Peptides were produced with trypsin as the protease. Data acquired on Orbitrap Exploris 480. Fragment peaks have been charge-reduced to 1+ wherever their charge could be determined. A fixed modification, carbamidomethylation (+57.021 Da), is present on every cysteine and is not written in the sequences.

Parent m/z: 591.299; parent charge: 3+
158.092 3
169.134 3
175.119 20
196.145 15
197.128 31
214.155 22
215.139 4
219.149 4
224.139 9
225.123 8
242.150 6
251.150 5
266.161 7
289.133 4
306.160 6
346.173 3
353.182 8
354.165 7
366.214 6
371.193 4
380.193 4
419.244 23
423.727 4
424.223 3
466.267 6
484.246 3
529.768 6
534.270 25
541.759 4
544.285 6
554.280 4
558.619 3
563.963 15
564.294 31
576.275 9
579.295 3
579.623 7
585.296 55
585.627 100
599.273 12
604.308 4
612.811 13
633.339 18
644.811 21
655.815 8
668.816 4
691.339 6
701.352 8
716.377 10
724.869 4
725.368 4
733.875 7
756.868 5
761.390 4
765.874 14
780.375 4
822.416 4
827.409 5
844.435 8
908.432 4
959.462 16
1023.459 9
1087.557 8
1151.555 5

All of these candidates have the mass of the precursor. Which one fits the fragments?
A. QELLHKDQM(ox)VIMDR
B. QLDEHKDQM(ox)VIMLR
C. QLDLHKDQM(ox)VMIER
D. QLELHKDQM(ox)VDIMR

Answer: D
b and y ions with a match: 12 for A, 5 for B, 5 for C and 17 for D.

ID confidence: 0.99
Labelled peaks:
mz,ion
158.092,y1-17
175.119,y1
214.155,a2
224.139,b2-18
225.123,b2-17
242.150,b2
251.150,int. LH
266.161,int. HK
289.133,y2-17
306.160,y2
353.182,b3-18
354.165,b3-17
366.214,b6-18(2+)
371.193,b3
380.193,int. ELH
419.244,y3
423.727,b7-18(2+)
424.223,b7-17(2+)
466.267,b4-18
534.270,y4
544.285,y9-64(2+)
576.275,y9(2+)
585.296,parent-18(3+)
585.627,parent-17(3+)
604.308,b5-17
612.811,y10-64(2+)
633.339,y5
644.811,y10(2+)
668.816,b11-17(2+)
701.352,y11(2+)
716.377,y6-64
724.869,b12-18(2+)
725.368,b12-18(2+) iso1
733.875,b12(2+)
756.868,y12-18(2+)
765.874,y12(2+)
780.375,y6
822.416,y13(2+)
844.435,y7-64
908.432,y7
959.462,y8-64
1023.459,y8
1087.557,y9-64
1151.555,y9